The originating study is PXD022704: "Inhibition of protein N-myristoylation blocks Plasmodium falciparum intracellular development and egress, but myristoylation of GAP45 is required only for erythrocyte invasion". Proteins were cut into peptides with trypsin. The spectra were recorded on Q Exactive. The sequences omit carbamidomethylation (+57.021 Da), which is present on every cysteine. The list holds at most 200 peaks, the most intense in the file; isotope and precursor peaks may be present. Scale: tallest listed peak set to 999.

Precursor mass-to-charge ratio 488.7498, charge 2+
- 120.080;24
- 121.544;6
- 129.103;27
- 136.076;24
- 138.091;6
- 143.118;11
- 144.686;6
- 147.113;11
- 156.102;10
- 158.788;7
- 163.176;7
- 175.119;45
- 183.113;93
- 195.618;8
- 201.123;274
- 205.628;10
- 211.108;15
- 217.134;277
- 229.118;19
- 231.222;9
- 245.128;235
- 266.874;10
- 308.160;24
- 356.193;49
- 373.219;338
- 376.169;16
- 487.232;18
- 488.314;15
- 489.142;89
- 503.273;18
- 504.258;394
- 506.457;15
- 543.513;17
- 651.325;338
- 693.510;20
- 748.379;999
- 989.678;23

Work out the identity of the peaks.
175.119 = y1; 373.219 = y3; 504.258 = y4; 651.325 = y5; 748.379 = y6; 229.118 = b2; 356.193 = y3-NH3; 211.108 = b2-H2O; 308.160 = b3-H2O; 201.123 = a2; 217.134 = int(PF-CO); 245.128 = int(PF); 376.169 = int(PFM); 120.080 = immonium F

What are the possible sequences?
EVPFMPTR
Confidence in the match: confident
Alternatives: none in contention

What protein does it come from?
Aconitate hydratase (PF3D7_1342100, Q8IDR8), residues 88 to 95.